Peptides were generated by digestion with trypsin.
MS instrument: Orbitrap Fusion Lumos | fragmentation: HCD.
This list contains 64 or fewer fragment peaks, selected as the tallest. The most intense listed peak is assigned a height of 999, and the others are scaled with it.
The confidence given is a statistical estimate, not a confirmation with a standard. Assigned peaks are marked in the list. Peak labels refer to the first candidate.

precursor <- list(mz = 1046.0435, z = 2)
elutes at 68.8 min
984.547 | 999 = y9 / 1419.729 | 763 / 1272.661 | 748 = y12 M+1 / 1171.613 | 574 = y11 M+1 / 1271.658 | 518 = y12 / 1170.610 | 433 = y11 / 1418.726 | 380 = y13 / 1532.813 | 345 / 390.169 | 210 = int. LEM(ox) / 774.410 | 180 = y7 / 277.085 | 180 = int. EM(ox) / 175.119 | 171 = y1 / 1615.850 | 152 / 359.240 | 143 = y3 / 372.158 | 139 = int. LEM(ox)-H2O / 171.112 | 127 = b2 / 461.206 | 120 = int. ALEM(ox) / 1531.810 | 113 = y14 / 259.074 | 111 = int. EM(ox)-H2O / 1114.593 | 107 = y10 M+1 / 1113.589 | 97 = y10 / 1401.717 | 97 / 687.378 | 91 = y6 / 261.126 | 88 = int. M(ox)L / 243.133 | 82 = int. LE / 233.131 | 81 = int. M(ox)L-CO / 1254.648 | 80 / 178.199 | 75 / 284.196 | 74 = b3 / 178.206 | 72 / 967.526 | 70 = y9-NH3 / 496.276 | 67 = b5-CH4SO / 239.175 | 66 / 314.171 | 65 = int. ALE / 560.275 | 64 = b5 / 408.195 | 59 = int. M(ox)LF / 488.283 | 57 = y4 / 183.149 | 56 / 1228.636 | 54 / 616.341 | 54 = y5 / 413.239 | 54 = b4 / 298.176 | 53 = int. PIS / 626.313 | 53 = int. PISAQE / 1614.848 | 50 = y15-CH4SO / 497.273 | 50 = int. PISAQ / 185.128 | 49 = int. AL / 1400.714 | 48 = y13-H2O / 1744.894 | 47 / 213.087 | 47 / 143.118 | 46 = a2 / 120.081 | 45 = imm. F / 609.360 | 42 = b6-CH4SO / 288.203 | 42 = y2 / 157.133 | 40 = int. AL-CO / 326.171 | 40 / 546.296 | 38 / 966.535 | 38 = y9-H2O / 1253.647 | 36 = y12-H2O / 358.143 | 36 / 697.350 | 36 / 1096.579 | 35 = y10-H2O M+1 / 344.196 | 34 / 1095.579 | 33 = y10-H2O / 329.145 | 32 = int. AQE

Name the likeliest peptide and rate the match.
VALEM(ox)LFTGEPISAQEALR (99%)

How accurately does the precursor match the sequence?
Calc. m/z 1046.0432, error +0.3 ppm.

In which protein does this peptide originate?
Enoyl-CoA hydratase domain-containing protein 3, mitochondrial (Echdc3, Q9D7J9), residues 198 to 216.